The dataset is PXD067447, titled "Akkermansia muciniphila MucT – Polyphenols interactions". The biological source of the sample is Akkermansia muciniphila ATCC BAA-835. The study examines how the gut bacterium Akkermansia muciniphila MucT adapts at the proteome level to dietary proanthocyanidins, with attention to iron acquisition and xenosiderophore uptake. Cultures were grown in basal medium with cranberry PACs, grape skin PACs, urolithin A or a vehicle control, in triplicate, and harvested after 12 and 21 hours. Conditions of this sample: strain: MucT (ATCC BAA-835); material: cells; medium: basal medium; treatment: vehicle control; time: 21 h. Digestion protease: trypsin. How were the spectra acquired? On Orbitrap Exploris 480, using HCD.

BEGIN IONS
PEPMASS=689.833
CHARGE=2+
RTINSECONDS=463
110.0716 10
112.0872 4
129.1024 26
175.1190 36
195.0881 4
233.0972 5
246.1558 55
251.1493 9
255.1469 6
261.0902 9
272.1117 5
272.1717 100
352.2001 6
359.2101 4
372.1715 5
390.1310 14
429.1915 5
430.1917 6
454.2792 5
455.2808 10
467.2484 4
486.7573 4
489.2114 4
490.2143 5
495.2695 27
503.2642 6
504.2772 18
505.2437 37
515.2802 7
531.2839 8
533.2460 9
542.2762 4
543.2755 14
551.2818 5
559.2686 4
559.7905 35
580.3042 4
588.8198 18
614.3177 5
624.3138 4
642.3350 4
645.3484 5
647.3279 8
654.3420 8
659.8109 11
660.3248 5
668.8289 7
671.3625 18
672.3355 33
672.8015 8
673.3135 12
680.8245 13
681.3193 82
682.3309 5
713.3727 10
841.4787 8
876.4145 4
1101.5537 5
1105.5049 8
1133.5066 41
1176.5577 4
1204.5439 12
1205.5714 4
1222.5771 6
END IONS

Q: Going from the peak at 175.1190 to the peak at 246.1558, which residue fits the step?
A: Observed difference: 71.0368. Matching residue: alanine (A). Residue mass: 71.0371.

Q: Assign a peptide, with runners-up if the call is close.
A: MEEMKARQEAR
Conf.: 99%

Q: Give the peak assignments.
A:
m/z 112.0872: imm R-NH3
m/z 175.1190: y1
m/z 233.0972: a2
m/z 246.1558: y2
m/z 261.0902: b2
m/z 390.1310: b3
m/z 430.1917: b7-NH3++
m/z 486.7573: y8-NH3++
m/z 495.2695: y8++
m/z 551.2818: y9-NH3++
m/z 559.7905: y9++
m/z 624.3138: y10++
m/z 642.3350: y5-NH3
m/z 680.8245: p-H2O++
m/z 681.3193: p-NH3++
m/z 713.3727: y6-NH3
m/z 876.4145: b7
m/z 1101.5537: y9-NH3
m/z 1133.5066: b9
m/z 1176.5577: a10
m/z 1204.5439: b10